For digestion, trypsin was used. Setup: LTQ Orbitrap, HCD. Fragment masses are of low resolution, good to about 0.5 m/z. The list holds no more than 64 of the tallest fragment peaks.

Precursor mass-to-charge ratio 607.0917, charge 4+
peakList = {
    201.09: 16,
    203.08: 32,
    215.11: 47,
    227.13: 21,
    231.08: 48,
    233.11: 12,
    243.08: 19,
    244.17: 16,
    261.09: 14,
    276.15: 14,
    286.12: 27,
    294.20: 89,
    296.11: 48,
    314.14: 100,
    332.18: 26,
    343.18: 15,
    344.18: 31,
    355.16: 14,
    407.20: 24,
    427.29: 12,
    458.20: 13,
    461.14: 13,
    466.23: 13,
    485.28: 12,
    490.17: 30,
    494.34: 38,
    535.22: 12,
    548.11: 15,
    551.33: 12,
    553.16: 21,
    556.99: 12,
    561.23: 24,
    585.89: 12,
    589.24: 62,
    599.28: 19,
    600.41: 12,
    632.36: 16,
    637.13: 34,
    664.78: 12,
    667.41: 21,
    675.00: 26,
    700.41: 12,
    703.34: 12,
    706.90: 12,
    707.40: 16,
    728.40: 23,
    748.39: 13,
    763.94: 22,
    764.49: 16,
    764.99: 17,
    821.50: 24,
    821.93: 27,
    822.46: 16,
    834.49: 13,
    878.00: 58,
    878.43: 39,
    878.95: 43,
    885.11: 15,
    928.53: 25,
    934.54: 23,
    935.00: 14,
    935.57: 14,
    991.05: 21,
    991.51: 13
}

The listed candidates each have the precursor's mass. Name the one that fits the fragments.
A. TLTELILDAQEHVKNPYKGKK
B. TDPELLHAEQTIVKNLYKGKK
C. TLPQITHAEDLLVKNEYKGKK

A fits best. A count of matched b and y ions gives 13 for A, 8 for B and 5 for C.

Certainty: 0.99
Explained peaks:
215.11: b2
314.14: y3-H2O
332.18: y3
427.29: b4-H2O
664.78: y11^2
728.40: y12^2
763.94: y13^2
821.50: y14^2
834.49: y7
878.00: y15^2
934.54: y16^2
991.05: y17^2